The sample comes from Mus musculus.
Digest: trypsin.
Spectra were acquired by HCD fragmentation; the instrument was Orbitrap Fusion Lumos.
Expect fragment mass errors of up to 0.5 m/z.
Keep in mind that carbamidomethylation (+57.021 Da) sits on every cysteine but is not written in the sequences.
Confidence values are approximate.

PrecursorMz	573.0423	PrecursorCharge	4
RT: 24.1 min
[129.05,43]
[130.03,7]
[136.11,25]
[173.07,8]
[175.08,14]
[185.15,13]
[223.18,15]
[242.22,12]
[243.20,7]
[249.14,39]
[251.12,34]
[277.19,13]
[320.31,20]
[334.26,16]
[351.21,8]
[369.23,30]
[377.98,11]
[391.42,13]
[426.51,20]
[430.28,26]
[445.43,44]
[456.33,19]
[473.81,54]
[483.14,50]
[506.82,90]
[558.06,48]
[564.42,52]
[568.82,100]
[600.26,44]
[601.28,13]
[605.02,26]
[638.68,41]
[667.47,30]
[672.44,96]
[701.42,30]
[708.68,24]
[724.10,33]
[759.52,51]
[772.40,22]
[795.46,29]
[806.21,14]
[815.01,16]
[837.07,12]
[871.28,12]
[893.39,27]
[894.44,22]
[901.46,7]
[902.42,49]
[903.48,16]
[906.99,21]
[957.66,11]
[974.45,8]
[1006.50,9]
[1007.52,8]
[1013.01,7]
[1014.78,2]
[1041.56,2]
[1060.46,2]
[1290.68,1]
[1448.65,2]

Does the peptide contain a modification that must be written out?
Modifications to report: none.

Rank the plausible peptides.
YRPLHNAASHEGLAATSGSPPR [99%]

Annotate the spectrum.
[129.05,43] n/a
[130.03,7] n/a
[136.11,25] immonium Y
[173.07,8] n/a
[175.08,14] y1
[185.15,13] y3++
[223.18,15] n/a
[242.22,12] n/a
[243.20,7] n/a
[249.14,39] n/a
[251.12,34] n/a
[277.19,13] n/a
[320.31,20] b2
[334.26,16] b5++
[351.21,8] y3-H2O or y7++
[369.23,30] y3
[377.98,11] n/a
[391.42,13] b6++
[426.51,20] b11+++ or b7++
[430.28,26] n/a
[445.43,44] b12+++
[456.33,19] y4
[473.81,54] n/a
[483.14,50] b13+++
[506.82,90] b14+++
[558.06,48] n/a
[564.42,52] b16+++
[568.82,100] parent-H2O++++
[600.26,44] y6
[601.28,13] y6 13C
[605.02,26] n/a
[638.68,41] b11++
[667.47,30] b5 or b12++
[672.44,96] n/a
[701.42,30] y7
[708.68,24] n/a
[724.10,33] b13++
[759.52,51] b14++
[772.40,22] y8
[795.46,29] n/a
[806.21,14] n/a
[815.01,16] n/a
[837.07,12] n/a
[871.28,12] n/a
[893.39,27] n/a
[894.44,22] n/a
[901.46,7] n/a
[902.42,49] n/a
[903.48,16] n/a
[906.99,21] n/a
[957.66,11] n/a
[974.45,8] n/a
[1006.50,9] n/a
[1007.52,8] n/a
[1013.01,7] n/a
[1014.78,2] n/a
[1041.56,2] n/a
[1060.46,2] n/a
[1290.68,1] n/a
[1448.65,2] n/a

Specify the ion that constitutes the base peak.
The peak at m/z 568.82 is assigned to parent-H2O++++, which represents the whole peptide after loss of water.

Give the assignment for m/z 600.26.
You are looking at y6 at m/z 600.26, which corresponds to the last 6 residues (SGSPPR), charge 1+.

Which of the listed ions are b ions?
b2, b5, b6, b11, b12, b13, b14 and b16.